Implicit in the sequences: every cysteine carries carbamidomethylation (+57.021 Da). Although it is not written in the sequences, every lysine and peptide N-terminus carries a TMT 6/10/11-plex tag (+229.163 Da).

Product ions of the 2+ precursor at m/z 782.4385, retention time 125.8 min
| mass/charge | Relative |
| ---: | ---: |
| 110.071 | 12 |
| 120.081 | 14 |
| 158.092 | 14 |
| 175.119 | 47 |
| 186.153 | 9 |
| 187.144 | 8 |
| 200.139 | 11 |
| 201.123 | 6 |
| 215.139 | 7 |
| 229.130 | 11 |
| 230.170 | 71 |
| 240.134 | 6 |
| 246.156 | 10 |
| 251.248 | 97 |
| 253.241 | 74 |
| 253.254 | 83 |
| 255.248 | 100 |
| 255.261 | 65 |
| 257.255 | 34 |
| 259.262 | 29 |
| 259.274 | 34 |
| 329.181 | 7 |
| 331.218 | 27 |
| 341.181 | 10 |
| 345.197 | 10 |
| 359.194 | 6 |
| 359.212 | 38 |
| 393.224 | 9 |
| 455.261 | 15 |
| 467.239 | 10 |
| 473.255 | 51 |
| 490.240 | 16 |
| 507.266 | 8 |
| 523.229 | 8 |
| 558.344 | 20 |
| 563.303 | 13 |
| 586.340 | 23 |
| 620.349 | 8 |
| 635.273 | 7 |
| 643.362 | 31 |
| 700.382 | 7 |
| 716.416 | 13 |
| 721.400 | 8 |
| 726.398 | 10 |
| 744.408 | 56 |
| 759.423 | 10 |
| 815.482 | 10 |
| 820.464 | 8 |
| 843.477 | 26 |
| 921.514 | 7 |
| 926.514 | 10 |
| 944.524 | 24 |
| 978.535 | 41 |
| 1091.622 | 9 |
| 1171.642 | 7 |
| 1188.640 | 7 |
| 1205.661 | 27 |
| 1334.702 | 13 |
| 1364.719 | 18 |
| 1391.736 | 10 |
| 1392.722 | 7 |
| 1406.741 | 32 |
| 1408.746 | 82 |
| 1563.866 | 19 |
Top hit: ENIGTVTLNFAR
Chance of being right: 0.99
PTMs: only the fixed ones
Elemental formula: C66[13C]4H115N18[15N]O21
Matched intensity: 46%
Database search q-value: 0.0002
Taxon: Mytilus galloprovincialis
Fragment ions: 175.12 -> y1 | 246.16 -> y2 | 393.22 -> y3 | 507.27 -> y4 | 620.35 -> y5 | 721.40 -> y6 | 820.46 -> y7 | 921.51 -> y8 | 978.54 -> y9 | 1091.62 -> y10 | 1205.66 -> y11 | 359.21 -> b1 | 473.26 -> b2 | 586.34 -> b3 | 643.36 -> b4 | 744.41 -> b5 | 843.48 -> b6 | 944.52 -> b7 | 1171.64 -> b9 | 158.09 -> y1-NH3 | 229.13 -> y2-NH3 | 490.24 -> y4-NH3 | 1188.64 -> y11-NH3 | 726.40 -> b5-H2O | 926.51 -> b7-H2O | 331.22 -> a1 | 558.34 -> a3 | 716.42 -> a5 | 815.48 -> a6 | 1563.87 -> precursor | 329.18 -> int TLN | 359.19 -> int GTVT | 120.08 -> Imm-F | 230.17 -> cleaved tag

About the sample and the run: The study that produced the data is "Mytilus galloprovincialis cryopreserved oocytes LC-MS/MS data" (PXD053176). The sample derives from Mytilus galloprovincialis. Experimental condition: material: oocytes; multiplexed conditions: seawater control, DMSO 1.5 M, ethylene glycol 1.5 M, each cryoprotectant with flash freezing or monitored slow freezing; fraction: 5. The enzyme used for digestion was trypsin. The mass spectrometer used for acquisition was LTQ Orbitrap Elite.